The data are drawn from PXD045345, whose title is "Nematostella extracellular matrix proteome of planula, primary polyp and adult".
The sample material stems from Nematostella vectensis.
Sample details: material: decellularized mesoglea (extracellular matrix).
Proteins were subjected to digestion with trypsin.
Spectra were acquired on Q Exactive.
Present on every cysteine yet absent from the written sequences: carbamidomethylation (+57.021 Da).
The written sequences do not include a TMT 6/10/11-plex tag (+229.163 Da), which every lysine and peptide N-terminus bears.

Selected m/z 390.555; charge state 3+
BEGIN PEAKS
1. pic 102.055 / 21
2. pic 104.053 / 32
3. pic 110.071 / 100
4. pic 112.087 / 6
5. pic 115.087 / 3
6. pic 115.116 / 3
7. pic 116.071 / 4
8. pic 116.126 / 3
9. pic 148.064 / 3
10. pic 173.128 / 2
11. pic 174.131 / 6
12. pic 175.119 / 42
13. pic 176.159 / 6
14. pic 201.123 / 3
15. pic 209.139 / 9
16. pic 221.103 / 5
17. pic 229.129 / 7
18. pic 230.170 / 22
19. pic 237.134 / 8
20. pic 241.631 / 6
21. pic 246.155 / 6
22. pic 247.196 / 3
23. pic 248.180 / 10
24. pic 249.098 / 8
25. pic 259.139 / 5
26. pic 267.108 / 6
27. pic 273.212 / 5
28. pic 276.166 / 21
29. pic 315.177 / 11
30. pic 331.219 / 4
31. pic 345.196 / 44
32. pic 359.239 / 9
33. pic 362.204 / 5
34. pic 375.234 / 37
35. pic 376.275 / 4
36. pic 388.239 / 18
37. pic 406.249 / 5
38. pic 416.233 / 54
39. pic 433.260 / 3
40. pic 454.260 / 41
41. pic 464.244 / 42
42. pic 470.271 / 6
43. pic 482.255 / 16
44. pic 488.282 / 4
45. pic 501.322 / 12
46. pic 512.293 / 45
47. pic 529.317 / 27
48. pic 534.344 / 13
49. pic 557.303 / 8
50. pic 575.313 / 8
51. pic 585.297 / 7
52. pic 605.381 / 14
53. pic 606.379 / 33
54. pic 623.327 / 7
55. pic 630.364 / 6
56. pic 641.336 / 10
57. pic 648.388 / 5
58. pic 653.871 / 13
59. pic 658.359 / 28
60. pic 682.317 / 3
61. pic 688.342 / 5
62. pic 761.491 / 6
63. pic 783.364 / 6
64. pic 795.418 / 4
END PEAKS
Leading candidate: DAIEHVTR, 0.99
Calculated mass: 1168.6403 Da | Bonds covered: 7 of 7 | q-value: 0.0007 | Observed mass: 1168.643 Da | Order not fixed by the main ion series: none
Ion assignments:
102.055,imm. E
110.071,imm. H
112.087,imm. R-NH3
173.128,VT-CO internal
175.119,y1
201.123,VT internal
209.139,HV-CO internal
230.170,whole tag
237.134,HV internal
249.098,EH-H2O internal
259.139,y2-NH3
267.108,EH internal
276.166,y2
345.196,b1
375.234,y3
388.239,a2
416.233,b2
501.322,a3
512.293,y4
529.317,b3
623.327,y5-H2O
630.364,a4
641.336,y5
658.359,b4
795.418,b5